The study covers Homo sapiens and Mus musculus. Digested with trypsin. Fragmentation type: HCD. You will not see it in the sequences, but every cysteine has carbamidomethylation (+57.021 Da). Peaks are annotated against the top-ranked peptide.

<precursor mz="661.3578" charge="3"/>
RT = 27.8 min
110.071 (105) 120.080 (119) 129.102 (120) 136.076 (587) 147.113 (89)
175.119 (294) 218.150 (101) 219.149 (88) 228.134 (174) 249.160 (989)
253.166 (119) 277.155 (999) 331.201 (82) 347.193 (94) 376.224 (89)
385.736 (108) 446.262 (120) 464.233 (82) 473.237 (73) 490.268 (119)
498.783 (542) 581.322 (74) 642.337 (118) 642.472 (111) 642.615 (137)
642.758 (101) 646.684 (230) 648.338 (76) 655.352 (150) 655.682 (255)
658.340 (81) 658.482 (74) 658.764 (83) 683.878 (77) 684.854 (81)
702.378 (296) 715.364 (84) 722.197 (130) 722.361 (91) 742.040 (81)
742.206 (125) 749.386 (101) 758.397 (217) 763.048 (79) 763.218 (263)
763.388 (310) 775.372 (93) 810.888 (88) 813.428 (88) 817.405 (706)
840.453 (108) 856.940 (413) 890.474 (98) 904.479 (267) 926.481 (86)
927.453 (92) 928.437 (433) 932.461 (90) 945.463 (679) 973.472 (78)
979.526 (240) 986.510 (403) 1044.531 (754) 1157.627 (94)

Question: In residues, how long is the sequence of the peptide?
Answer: Its length is 17 residues.

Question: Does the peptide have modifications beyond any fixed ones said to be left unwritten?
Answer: No modifications to list.

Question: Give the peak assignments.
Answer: 175.119 [y1] | 253.166 [b2-NH3] | 385.736 [y6 2+] | 490.268 [y8-NH3 2+] | 498.783 [y8 2+] | 655.352 [prec-H2O 3+] | 655.682 [prec-NH3 3+] | 683.878 [y12 2+] | 684.854 [b12 2+] | 758.397 [b7] | 813.428 [y14 2+] | 840.453 [b15 2+] | 856.940 [y15 2+] | 904.479 [b16 2+] | 926.481 [y16-NH3 2+] | 979.526 [y8-NH3] | 986.510 [b9]

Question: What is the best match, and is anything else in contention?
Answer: IRSQMAAVEPERTPLQR (confidence 0.99)

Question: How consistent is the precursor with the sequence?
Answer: theoretical_mz=661.3582; error=-0.6 ppm.

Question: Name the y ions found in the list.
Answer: y1, y6, y8, y12, y14 and y15.